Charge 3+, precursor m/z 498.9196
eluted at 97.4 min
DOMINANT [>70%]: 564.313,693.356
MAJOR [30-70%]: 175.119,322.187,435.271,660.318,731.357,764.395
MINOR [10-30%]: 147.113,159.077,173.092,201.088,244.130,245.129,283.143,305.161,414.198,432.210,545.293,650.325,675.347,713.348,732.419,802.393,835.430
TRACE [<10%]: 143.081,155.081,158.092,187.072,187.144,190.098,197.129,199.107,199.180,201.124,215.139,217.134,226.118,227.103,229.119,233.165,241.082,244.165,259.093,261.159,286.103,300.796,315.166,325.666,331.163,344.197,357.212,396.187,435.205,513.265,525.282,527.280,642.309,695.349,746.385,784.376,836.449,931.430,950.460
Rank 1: KDSTLDAAEEIFR
Confidence: 99%
Mods: none; Molecular formula: C64H103N17O24; Monoisotopic mass: 1493.7362 Da; Matched intensity: 82%; Order taken from the database: K1-D2
Peak annotations: 693.356 y5; 564.313 y4; 660.318 b6; 435.271 y3; 322.187 y2; 175.119 y1; 731.357 b7; 764.395 y6; 675.347 y5-H2O; 305.161 y2-NH3; 545.293 b5; 432.210 b4; 802.393 b8; 244.130 b2; 173.092 internal AE-CO; 201.088 internal AE; 159.077 internal DA-CO; 713.348 b7-H2O; 835.430 y7; 414.198 b4-H2O; 158.092 y1-NH3; 931.430 b9; 233.165 internal IF-CO; 215.139 internal TL; 241.082 internal EE-H2O; 143.081 internal AA; 187.072 internal DA; 527.280 b5-H2O; 201.124 internal LD-CO; 642.309 b6-H2O; 187.144 internal TL-CO; 746.385 y6-H2O; 950.460 y8; 259.093 internal EE; 331.163 b3; 197.129 internal TL-H2O; 226.118 b2-H2O; 227.103 b2-NH3; 261.159 internal IF; 229.119 internal LD; 784.376 b8-H2O

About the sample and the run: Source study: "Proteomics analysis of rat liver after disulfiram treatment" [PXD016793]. The sample was taken from Rattus norvegicus. Conditions of this sample: strain: Sprague-Dawley; material: liver; treatment: disulfiram; dose: 100 mg/kg body weight; medium: standard diet; time: 12 weeks. Digestion of the proteins employed trypsin. The instrument was Q Exactive, and the fragmentation method was HCD.